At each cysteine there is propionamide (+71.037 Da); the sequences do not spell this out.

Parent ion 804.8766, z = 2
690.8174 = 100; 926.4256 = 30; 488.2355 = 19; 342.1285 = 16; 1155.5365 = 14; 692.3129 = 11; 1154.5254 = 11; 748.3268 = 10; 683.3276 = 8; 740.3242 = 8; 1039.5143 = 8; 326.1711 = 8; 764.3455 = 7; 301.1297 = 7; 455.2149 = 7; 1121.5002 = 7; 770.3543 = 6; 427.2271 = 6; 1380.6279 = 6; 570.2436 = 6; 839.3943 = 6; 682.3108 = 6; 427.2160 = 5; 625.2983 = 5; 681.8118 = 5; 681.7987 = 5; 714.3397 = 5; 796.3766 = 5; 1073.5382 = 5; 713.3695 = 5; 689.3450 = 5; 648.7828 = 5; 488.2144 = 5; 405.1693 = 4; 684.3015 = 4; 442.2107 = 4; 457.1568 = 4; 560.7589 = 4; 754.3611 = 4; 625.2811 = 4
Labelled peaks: 488.2355 is y4, 625.2983 is y5 +H, 740.3242 is y6 +D, 839.3943 is y7 +V, 926.4256 is y8 +S, 1039.5143 is y9 +I, 1154.5254 is y10 +D, 1380.6279 is y12 +PE, 690.8174 is y12++, 748.3268 is y13++ +D, 326.1711 is b3 +LDP, 455.2149 is b4 +E, 570.2436 is b5 +D, 683.3276 is b6 +I, 770.3543 is b7 +S, 1121.5002 is b10 +VDH, 681.8118 is y12-H2O++, 682.3108 is y12-NH3++, 427.2160 is a4, 342.1285 is internal DPE, 457.1568 is internal DPED, 1155.5365 is y10 isotope
Assignment: LDPEDISVDHPDEK (confident)
Mods: none
Formula: C68H105N17O28
Calculated mass: 1607.7315 Da
Precursor mass error: +4.4 ppm
Explained intensity: 75%
Bonds covered: 10 of 13
Source protein: Spectrin beta chain, non-erythrocytic 1 (SPTBN1, Q01082)
Protein positions: 251-264
Neutral mass: 1607.739 Da
Specificity: one end was not made by the enzyme

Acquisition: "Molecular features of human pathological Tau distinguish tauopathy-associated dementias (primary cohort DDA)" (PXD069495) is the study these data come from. The sample is from Homo sapiens. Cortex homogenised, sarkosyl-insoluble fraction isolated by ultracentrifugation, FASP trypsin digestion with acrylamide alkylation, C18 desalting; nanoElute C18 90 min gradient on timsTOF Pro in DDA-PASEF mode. Conditions of this sample: material: cerebral cortex; clinical group: Alzheimer disease; extract: sarkosyl-insoluble fraction. The peptides result from digestion with trypsin. Data were collected on timsTOF Pro.